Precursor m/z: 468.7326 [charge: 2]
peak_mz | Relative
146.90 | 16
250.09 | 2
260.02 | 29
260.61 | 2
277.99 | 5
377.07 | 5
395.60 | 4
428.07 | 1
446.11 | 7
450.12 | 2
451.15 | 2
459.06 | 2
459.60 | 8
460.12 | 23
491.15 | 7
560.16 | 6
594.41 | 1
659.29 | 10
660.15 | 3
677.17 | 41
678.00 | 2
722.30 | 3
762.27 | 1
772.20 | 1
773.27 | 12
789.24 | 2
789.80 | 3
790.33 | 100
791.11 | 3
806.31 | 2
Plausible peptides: {"YTHQFLQ": "probable"}
Monoisotopic mass: 935.4501 Da | Precursor mass error: +0.6 ppm | Bond coverage: 3 of 6 | From protein: Inositol 1,4,5-trisphosphate-gated calcium channel ITPR3 (ITPR3, Q14573) | Position in protein: 1227-1233 | Taxon: Homo sapiens
Fragment ions:
146.90 → y1
260.02 → y2
773.27 → y6
677.17 → b5
790.33 → b6
395.60 → b6^2+
659.29 → b5-H2O
459.60 → parent-H2O^2+
678.00 → b5 13C

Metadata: Sample source (organism): Homo sapiens. Sample conditions: material: blood serum; extract: polymeric IgA1 fraction. Proteins were digested with trypsin. Instrument = LTQ Orbitrap Velos. The fragment scans are low resolution (about ±0.5 m/z).